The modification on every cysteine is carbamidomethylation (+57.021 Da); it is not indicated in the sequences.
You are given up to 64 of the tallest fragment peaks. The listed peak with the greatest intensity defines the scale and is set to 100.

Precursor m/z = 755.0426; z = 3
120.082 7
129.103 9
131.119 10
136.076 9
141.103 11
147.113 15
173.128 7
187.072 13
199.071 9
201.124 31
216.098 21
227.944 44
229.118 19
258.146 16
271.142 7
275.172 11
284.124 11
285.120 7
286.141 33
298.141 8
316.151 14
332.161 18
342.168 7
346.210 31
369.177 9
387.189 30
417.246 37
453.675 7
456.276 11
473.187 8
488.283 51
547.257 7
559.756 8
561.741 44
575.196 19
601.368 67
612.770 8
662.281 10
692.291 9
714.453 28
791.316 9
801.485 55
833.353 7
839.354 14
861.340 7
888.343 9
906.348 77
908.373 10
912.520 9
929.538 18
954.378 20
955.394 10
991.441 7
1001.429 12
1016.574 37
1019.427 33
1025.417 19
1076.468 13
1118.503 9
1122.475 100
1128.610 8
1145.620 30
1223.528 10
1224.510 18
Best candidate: IW[Dioxidation]SQDEDIVESQSILAAAQK (prob. 90%)
Modified residues: dioxidation on W2
Molecular formula: C97H155N25O37
Calculated monoisotopic mass: 2262.1016 Da
Matched intensity: 57%
Bond coverage: 17 of 19
Source protein: Glutathione S-transferase kappa (Gstk1, G5C2L7)
Residues: 125-144
Taxon: Heterocephalus glaber
Precursor neutral mass: 2262.106 Da
Explained peaks:
ion	m/z
y1-H2O	129.103
y1	147.113
internal-SI-CO	173.128
internal-SI	201.124
internal-SQ	216.098
internal-DI	229.118
y2-NH3	258.146
internal-AAQ	271.142
y2	275.172
internal-VES-H2O	298.141
internal-VES	316.151
b2	332.161
y3	346.210
y4	417.246
internal-DEDI	473.187
y5	488.283
b4	547.257
y6	601.368
b5	662.281
y7	714.453
b6	791.316
y8	801.485
b7-H2O	888.343
b7	906.348
y9-NH3	912.520
y9	929.538
a8	991.441
b8-H2O	1001.429
y10	1016.574
b8	1019.427
b9	1118.503
y11	1145.620

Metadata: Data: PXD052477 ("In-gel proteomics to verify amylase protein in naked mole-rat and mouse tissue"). The study's record names Mus musculus and Heterocephalus glaber. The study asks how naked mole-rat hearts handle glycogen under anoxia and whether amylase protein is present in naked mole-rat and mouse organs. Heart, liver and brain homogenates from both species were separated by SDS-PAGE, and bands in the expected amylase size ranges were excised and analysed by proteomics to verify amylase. Tissue homogenized in RIPA, SDS-PAGE, gel bands (22-65 kDa) excised, reduced, alkylated, trypsin digested, StageTip cleanup; nanoLC C18 on Orbitrap Exploris 480 with FAIMS (-40/-60 V), DDA top 12. The digest was prepared with trypsin. The measurements used Orbitrap Exploris 480 as the mass spectrometer and HCD for fragmentation.